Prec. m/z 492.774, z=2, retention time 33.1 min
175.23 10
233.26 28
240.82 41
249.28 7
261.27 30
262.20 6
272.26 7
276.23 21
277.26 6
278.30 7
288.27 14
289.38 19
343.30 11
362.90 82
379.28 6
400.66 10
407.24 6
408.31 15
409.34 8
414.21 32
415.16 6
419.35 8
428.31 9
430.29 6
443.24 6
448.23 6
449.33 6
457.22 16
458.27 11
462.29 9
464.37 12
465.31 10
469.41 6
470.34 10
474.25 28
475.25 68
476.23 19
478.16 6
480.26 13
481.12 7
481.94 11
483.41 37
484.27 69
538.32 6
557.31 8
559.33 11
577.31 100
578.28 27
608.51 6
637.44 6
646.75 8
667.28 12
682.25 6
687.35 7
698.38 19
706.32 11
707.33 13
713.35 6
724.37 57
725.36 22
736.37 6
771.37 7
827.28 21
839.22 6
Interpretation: FIFPHAPR
Estimated probability: 0.99
Modified residues: none
Theoretical neutral mass: 983.5341 Da
Explained intensity: 49%
Cleavages seen: 7 of 7
Stretches of unproven order: none
Assigned peaks:
175.23	y1
233.26	a2
240.82	y4++
261.27	b2
272.26	y2
289.38	y5++
343.30	y3
362.90	y6++
408.31	b3
419.35	y7++
462.29	y4-H2O
480.26	y4
483.41	precursor-H2O++
559.33	y5-H2O
577.31	y5
578.28	y5 13C
707.33	y6-NH3
713.35	b6
724.37	y6
725.36	y6 13C

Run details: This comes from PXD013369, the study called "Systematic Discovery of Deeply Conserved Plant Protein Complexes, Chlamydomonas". The sample comes from Chlamydomonas reinhardtii. Digestion was done with trypsin. Fragmentation method: CID. MS2 resolution: low (0.5 m/z tolerance).